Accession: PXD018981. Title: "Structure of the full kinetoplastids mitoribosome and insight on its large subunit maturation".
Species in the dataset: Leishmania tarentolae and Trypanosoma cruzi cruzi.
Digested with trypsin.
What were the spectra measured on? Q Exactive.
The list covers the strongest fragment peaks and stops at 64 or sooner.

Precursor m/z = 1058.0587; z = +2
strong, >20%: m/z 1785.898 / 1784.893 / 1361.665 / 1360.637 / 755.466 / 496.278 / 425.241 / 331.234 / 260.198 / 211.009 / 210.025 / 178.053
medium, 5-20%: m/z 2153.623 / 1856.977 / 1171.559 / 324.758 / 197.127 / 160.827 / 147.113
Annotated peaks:
147.113  y1
260.198  y2
331.234  y3
755.466  y7
1360.637  b12
1784.893  b16
425.241  int(PVLD)
496.278  int(PVLDA)
1785.898  b16 iso1
Call: MESTAVSREQLQPVLDALK (60%)